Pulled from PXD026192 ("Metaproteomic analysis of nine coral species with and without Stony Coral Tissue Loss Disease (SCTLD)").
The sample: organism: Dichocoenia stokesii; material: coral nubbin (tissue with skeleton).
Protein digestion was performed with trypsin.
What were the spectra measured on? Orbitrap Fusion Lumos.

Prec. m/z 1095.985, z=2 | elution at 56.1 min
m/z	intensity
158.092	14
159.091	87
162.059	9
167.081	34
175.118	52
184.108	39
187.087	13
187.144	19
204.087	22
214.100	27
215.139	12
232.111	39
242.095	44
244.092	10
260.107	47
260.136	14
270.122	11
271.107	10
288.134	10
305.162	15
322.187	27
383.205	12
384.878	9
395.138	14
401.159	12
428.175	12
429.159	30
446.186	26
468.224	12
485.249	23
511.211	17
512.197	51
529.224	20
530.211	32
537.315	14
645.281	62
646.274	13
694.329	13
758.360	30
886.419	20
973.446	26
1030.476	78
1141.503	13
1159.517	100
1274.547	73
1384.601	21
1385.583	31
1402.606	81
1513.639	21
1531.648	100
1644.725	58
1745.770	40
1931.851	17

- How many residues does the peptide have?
  A total of 17 residues.

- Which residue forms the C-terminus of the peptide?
  Arginine [R].

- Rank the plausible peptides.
  QMWTLEQDEGSQIC(cam)YFR, probability 99%

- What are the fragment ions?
  158.092,y1-17
159.091,Imm-W
175.118,y1
187.144,int. TL-28
215.139,int. TL
232.111,a2
242.095,b2-18
244.092,int. QD
260.107,b2
270.122,int. WT-18
288.134,int. WT
305.162,y2-17
322.187,y2
428.175,b3-18
429.159,b3-17
446.186,b3
468.224,y3-17
485.249,y3
529.224,b4-18
530.211,b4-17
645.281,y4
758.360,y5
886.419,y6
973.446,y7
1030.476,y8
1141.503,y9-18
1159.517,y9
1274.547,y10
1384.601,y11-18
1385.583,y11-17
1402.606,y11
1513.639,y12-18
1531.648,y12
1644.725,y13
1745.770,y14
1931.851,y15

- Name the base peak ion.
  At m/z 1531.648: y12, corresponding to the last 12 residues (EQDEGSQICYFR), charge 1+.

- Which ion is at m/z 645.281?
  For m/z 645.281, the assignment is y4: the last 4 residues (CYFR), charge 1+.